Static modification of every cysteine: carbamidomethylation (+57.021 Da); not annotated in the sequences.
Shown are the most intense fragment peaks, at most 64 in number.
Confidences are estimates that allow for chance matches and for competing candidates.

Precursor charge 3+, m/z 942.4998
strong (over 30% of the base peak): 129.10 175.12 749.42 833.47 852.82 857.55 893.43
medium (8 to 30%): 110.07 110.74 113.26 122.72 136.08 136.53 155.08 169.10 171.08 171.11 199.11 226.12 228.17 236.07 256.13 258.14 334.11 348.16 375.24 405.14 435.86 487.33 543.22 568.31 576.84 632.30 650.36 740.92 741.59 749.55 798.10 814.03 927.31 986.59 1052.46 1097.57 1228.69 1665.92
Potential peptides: {"VKDM(ox)AAPGTSSVPAPTAGNAEKLEIAKR": "highly likely"}
Modified residues: oxidation on M4
Calculated mass: 2824.4753 Da
Precursor error: +0.8 ppm
Matched intensity: 51%
Protein: Probable ATP-dependent RNA helicase DDX46 (DDX46, Q7L014)
Precursor neutral mass: 2824.478 Da
Peak annotations: 175.12 = y1, 226.12 = APG internal, 228.17 = b2, 256.13 = PGT internal, 334.11 = DM(ox)A internal, 405.14 = DM(ox)AA internal, 487.33 = y4, 568.31 = b6-CH4SO, 632.30 = b6, 650.36 = y12(2+), 740.92 = y14-NH3(2+), 749.42 = y14(2+), 833.47 = y16(2+), 857.55 = y7, 986.59 = y8, 1097.57 = y22(2+), 1228.69 = y11, 1665.92 = y16

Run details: Origin (species): Homo sapiens. Conditions of this sample: material: fibroblast cells; treatment: interleukin 1-beta; extract: nuclear protein fraction; method: data-dependent LC-MS/MS, Q Exactive, label-free. Proteolytic enzyme: trypsin. Fragmentation was done with HCD.